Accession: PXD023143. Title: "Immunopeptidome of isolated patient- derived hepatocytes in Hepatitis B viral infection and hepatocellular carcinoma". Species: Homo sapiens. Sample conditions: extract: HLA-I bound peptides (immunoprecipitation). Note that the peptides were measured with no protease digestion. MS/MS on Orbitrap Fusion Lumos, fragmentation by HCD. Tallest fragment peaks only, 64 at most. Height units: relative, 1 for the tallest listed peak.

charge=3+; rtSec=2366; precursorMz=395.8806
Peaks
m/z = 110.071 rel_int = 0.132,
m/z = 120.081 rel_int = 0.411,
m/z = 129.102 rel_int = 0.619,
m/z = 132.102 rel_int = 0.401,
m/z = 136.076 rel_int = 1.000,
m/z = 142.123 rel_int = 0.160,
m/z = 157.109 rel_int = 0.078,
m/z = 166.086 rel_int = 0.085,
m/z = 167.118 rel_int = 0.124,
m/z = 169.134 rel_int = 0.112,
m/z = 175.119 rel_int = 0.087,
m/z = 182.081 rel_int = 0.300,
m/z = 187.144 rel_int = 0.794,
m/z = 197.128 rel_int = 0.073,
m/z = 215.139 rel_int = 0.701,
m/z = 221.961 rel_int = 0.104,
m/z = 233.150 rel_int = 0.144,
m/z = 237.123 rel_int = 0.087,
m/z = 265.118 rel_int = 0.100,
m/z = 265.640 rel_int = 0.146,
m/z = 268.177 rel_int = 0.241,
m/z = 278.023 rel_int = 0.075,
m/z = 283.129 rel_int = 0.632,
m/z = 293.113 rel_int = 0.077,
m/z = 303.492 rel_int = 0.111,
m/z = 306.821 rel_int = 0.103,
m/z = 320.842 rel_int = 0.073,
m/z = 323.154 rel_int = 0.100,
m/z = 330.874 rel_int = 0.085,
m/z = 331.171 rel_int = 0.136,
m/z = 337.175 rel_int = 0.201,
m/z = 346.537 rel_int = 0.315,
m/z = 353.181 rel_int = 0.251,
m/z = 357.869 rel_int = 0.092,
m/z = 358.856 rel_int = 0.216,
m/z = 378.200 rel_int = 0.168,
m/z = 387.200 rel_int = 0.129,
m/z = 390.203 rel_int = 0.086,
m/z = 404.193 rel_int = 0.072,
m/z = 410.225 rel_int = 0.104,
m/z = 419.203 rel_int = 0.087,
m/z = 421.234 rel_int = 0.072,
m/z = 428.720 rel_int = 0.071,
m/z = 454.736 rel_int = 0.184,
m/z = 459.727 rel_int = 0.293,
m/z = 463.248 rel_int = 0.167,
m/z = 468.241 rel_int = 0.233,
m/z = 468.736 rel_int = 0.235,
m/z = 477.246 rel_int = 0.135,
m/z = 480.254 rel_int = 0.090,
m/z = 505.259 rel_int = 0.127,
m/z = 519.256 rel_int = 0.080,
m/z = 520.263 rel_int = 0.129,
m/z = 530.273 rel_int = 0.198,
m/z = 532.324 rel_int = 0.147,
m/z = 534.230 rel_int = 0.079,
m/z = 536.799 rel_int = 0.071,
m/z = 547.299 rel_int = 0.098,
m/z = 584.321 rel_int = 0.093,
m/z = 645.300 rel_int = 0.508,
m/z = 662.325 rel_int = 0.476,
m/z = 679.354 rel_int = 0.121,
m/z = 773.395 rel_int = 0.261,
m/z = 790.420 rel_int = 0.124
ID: KRFDDKYTL - 99%
PTMs: none
Elemental formula: C54H84N14O16
Monoisotopic mass: 1184.6190 Da
Matched intensity: 51%
Cleavages seen: 6 of 8
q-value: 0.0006
Measured neutral mass: 1184.620 Da
Peak annotations: 132.102 = y1, 233.150 = y2, 353.181 = y8+++, 547.299 = b4, 662.325 = b5, 790.420 = b6, 477.246 = b7++, 215.139 = y2-H2O, 378.200 = y3-H2O, 520.263 = y8-H2O++, 268.177 = b2-NH3, 530.273 = b4-NH3, 265.640 = b4-NH3++, 645.300 = b5-NH3, 323.154 = b5-NH3++, 773.395 = b6-NH3, 387.200 = b6-NH3++, 468.241 = b7-H2O++, 468.736 = b7-NH3++, 519.256 = b8-NH3++, 390.203 = p-NH3+++, 237.123 = int(YT-CO), 265.118 = int(YT), 419.203 = int(RFD), 534.230 = int(RFDD), 120.081 = imm F, 136.076 = imm Y